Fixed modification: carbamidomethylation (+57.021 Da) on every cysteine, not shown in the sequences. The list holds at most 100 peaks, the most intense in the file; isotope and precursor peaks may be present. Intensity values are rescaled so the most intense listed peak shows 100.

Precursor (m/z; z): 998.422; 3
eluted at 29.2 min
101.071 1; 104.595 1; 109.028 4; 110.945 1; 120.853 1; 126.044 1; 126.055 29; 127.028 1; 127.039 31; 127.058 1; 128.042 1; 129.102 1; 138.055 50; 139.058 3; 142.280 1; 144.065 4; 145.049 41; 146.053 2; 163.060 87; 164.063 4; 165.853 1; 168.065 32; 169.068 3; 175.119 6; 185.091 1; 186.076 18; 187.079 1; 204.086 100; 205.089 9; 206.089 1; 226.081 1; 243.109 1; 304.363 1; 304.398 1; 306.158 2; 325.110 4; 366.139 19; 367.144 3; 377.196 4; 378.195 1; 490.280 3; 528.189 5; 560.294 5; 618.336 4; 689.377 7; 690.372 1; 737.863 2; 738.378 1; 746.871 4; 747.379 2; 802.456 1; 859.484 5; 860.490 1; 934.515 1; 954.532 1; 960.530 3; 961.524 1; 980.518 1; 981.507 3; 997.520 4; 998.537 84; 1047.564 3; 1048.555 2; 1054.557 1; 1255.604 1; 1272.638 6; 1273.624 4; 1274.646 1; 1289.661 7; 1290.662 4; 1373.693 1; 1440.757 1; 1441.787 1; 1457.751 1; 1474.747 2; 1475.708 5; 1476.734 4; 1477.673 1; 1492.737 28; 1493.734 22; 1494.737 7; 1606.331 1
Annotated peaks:
* 175.119 = y1 +R
* 306.158 = y2 +M
* 377.196 = y3 +A
* 490.280 = y4 +L
* 618.336 = y5 +Q
* 689.377 = y6 +A
* 859.484 = y8 +GL
* 960.530 = y9 +T
* 1047.564 = y10 +S
* 138.055 = HexNAc fragment
* 144.065 = HexNAc fragment
* 168.065 = HexNAc-2H2O
* 186.076 = HexNAc-H2O
* 204.086 = HexNAc
* 366.139 = HexHexNAc
* 528.189 = Hex2HexNAc
* 746.871 = Y1++
* 1289.661 = Y0
* 1492.737 = Y1
* 101.071 = imm. Q
* 139.058 = HexNAc fragment isotope
* 169.068 = HexNAc-2H2O isotope
* 187.079 = HexNAc-H2O isotope
* 205.089 = HexNAc isotope
* 367.144 = HexHexNAc isotope
* 747.379 = Y1++ isotope
* 860.490 = y8 isotope
* 1290.662 = Y0 isotope
* 1493.734 = Y1 isotope
* 1494.737 = Y1 2nd isotope
Best hit: QN(HexNAc2Hex8)STGLAQLAMR picked at isotope +1 - 0.90
PTMs: an N-glycan of composition HexNAc2Hex8 on N2; Precursor neutral mass: 2992.244 Da (M+1 peak)

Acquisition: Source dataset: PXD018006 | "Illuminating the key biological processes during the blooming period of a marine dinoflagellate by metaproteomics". The biological source of the sample is Prorocentrum donghaiense. Experimental condition: material: cells (field phytoplankton); setting: coastal sea, dinoflagellate bloom area; extract: tryptic peptides, high-pH reversed-phase fraction. Proteins were digested with trypsin. Instrument: Q Exactive HF, HCD.